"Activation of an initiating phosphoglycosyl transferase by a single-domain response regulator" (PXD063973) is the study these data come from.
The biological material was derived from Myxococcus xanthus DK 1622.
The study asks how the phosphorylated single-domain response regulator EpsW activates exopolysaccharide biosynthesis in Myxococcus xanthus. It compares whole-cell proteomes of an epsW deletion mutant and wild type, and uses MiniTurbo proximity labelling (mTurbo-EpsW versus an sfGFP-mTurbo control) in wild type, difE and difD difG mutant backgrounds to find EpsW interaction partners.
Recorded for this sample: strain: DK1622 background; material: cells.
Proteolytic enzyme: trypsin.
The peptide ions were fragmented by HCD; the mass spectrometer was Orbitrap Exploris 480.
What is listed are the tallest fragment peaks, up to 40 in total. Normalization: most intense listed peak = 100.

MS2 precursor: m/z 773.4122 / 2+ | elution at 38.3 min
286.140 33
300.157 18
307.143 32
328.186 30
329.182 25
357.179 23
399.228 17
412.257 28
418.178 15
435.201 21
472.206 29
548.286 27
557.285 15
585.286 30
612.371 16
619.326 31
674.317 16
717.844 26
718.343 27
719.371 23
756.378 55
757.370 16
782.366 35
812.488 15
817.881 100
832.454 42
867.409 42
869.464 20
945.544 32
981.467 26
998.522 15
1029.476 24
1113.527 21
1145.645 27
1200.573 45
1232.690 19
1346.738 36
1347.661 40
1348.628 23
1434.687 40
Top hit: AQNSSLLLNMIWR (confident)
Modifications: none
Calculated monoisotopic mass: 1544.8133 Da
Precursor error: -2.3 ppm
Bonds covered: 6 of 12
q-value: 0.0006
Source protein: Transcriptional regulator, ROK family (MXAN_6549, Q1CY52)
Protein's organism: Myxococcus xanthus
Precursor neutral mass: 1544.810 Da
Order taken from the database: A1-Q2, S5-L6, N9-R13
Matched peaks:
* 719.371 = y5
* 832.454 = y6
* 945.544 = y7
* 1145.645 = y9
* 1232.690 = y10
* 1346.738 = y11
Probably co-isolated: DAGIDLVAESFSDEIHAIQC[+57.0215]K (3+, m/z 773.37): y2 307.143, b4 357.179, b5 472.206, y4 548.286, y5 619.326, y8 998.522, y10 1200.573, y12 1434.687